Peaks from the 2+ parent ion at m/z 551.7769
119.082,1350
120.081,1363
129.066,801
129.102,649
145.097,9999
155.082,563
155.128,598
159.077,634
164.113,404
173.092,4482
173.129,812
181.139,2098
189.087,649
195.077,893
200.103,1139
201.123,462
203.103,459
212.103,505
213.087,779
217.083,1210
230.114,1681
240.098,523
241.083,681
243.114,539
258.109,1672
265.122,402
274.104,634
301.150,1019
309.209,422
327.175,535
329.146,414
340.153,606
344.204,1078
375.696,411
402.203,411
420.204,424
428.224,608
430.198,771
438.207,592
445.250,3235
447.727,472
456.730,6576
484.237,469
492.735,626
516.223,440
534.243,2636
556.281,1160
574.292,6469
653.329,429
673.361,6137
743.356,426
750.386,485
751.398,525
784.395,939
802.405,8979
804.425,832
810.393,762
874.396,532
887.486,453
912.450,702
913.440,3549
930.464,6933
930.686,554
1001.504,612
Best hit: TAQEVETYR[+6.0201]
Chance of being right: 0.99
Other candidates: none close
Mods: a heavy SILAC label on R9
Molecular formula: C40[13C]6H73N13O18
Calculated monoisotopic mass: 1101.5398 Da
Share of listed intensity explained: 74%
Organism: Homo sapiens
Peak assignments:
145.097: a2
155.082: b2-H2O
164.113: y1-NH3
173.092: b2
181.139: y1
200.103: internal AQ
230.114: internal QE-CO
240.098: internal QE-H2O
258.109: internal QE
301.150: b3
327.175: y2-NH3
329.146: internal AQE
344.204: y2
428.224: y3-NH3
430.198: b4
445.250: y3
456.730: y7-H2O^2
492.735: y8-NH3^2
556.281: y4-H2O
574.292: y4
673.361: y5
784.395: y6-H2O
802.405: y6
912.450: y7-H2O
913.440: y7-NH3
930.464: y7
1001.504: y8

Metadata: The sample originates from Homo sapiens. Experimental condition: strain: HAP1; material: cells; dose: 5 µM; time: 4 hours; extract: diGly (ubiquitin remnant) peptide enrichment. Protease used: trypsin. Instrument: Q Exactive Plus (fragmentation by HCD).